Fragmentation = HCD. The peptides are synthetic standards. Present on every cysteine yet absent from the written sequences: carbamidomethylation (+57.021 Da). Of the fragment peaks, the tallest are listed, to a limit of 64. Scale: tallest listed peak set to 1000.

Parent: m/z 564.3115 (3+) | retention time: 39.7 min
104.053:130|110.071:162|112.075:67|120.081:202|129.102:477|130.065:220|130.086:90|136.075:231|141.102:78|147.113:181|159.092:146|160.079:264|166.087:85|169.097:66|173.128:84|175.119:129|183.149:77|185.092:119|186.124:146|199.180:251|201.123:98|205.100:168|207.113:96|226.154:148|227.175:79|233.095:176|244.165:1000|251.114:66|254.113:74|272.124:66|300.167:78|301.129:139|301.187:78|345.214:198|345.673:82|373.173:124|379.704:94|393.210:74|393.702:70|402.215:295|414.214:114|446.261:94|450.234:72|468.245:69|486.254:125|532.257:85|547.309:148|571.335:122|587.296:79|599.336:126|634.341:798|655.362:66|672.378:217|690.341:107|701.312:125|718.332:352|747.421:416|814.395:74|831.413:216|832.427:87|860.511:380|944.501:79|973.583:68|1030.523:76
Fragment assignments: {"244.165": "y(2)", "634.341": "y(6)", "129.102": "y(1)-H2O", "747.421": "y(7)", "860.511": "y(8)", "718.332": "b(6)", "199.180": "int. IL-CO", "831.413": "b(7)", "345.214": "y(3)", "147.113": "y(1)", "233.095": "b(2)", "205.100": "a(2)", "226.154": "y(2)-H2O", "547.309": "y(5)", "159.092": "imm(W)", "186.124": "int. GK", "301.129": "int. NW", "104.053": "imm(M)", "701.312": "b(6)-NH3", "571.335": "y(10)-H2O(2+)", "414.214": "int. NWI", "690.341": "a(6)", "201.123": "int. IS", "446.261": "y(4)", "130.086": "y(1)-NH3", "532.257": "b(5)", "173.128": "int. IS-CO", "944.501": "b(8)", "227.175": "int. IL", "300.167": "int. GKN", "814.395": "b(7)-NH3", "973.583": "y(9)"}
Peptide candidates:
- MTGKNWILISTTTPK	0.99
Modifications: none
Elemental formula: C76H127N19O22S
Calculated monoisotopic mass: 1689.9124 Da
Precursor error: +0.2 ppm
Share of listed intensity explained: 64%
Bond coverage: 11 of 14
Precursor neutral mass: 1689.913 Da